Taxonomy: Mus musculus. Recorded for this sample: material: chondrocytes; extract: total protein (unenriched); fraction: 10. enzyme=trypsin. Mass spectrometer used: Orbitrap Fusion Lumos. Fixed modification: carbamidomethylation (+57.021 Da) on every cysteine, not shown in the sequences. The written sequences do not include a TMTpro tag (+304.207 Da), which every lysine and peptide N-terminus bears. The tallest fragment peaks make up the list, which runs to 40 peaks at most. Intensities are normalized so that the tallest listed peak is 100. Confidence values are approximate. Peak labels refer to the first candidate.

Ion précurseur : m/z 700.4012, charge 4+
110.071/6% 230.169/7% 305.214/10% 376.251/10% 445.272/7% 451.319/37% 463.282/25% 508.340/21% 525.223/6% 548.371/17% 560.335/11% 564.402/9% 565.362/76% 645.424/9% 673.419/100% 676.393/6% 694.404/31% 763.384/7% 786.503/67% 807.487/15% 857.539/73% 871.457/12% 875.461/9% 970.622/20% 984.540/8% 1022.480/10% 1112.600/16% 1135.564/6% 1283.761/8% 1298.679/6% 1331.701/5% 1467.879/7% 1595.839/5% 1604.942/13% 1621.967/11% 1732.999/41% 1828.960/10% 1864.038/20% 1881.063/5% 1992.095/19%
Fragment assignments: 451.32 y1 +K, 508.34 y2 +G, 565.36 y3 +G, 694.40 y4 +E, 807.49 y5 +L, 1331.70 y9, 1828.96 y14, 376.25 b1 +A, 463.28 b2 +S, 560.34 b3 +P, 673.42 b4 +L, 786.50 b5 +L, 857.54 b6 +A, 970.62 b7 +I, 1283.76 b10 +GQQ, 1467.88 b12 +LA, 1604.94 b13 +H, 1733.00 b14 +Q, 1864.04 b15 +M, 1992.10 b16 +Q, 676.39 y4-H2O, 445.27 b2-H2O, 645.42 a4, 525.22 internal HQMQ, 110.07 immonium H, 305.21 tag ion
First choice: ASPLLAIGQQLAHQMQLEGGK [99%]
Modified residues: only the fixed ones
Formula: C111[13C]14H210N30[15N]4O35S
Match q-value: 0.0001
Precursor neutral mass: 2797.576 Da
Residues the ladder does not order: G8-Q10, L11-A12
Probably mixed in: HTDNVIQWLNAMDEIGLPK [z=4] - 548.37 y2, 871.46 b5, 984.54 b6, 1112.60 b7, 1298.68 b8